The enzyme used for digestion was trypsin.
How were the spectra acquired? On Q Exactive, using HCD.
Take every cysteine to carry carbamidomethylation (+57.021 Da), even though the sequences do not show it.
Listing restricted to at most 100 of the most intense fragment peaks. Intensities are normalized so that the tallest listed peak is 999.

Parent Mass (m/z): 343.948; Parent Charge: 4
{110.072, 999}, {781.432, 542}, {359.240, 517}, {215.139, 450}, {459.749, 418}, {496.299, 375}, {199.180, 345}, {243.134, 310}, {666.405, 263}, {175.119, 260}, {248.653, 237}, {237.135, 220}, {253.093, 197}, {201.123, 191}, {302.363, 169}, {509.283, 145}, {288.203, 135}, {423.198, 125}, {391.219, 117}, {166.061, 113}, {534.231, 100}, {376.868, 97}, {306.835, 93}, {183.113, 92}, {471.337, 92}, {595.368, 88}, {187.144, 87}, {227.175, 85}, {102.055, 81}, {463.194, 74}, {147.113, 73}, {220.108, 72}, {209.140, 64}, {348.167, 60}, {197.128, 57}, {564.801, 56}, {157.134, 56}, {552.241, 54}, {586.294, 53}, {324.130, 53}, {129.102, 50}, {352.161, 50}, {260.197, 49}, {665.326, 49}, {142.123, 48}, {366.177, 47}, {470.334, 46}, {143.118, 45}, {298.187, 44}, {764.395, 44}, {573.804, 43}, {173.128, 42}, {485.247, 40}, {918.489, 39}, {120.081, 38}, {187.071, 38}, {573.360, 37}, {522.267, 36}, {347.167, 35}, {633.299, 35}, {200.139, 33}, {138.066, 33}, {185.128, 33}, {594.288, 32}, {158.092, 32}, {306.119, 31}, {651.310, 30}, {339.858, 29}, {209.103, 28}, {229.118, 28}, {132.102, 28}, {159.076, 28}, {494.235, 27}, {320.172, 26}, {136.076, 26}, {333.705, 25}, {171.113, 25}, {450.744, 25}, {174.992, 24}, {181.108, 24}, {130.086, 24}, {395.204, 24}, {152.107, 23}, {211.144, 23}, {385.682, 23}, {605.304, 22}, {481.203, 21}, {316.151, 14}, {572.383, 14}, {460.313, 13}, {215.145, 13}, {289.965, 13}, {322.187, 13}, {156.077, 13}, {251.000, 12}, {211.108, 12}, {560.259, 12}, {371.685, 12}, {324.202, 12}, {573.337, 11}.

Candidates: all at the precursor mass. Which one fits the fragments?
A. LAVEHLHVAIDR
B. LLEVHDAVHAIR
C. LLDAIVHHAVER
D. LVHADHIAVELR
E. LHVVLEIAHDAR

Answer: B, LLEVHDAVHAIR.

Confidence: 99%
Annotation: E immonium (102.055); H immonium (110.072); internal AV-CO (143.118); internal AI-CO (157.134); y1-NH3 (158.092); internal DA-CO (159.076); internal AV (171.113); y1 (175.119); internal HA-CO (181.108); internal AI (185.128); internal DA (187.071); a2 (199.180); internal EV-CO (201.123); internal HA (209.103); internal VH-CO (209.140); internal EV-H2O (211.108); internal LE-CO (215.139); b2 (227.175); internal EV (229.118); internal VH (237.135); internal LE (243.134); y4++ (248.653); internal HD (253.093); y2 (288.203); y5++ (298.187); y8+++ (306.835); internal HAI (322.187); internal HDA (324.130); y6++ (333.705); y9+++ (339.858); internal EVH-H2O (348.167); internal VHD (352.161); y3 (359.240); internal EVH (366.177); y7++ (391.219); internal VHDA (423.198); y8-H2O++ (450.744); y8++ (459.749); internal EVHD (481.203); y4 (496.299); y9++ (509.283); y10-H2O++ (564.801); y10++ (573.804); y5 (595.368); y6 (666.405); y7 (781.432); y8 (918.489)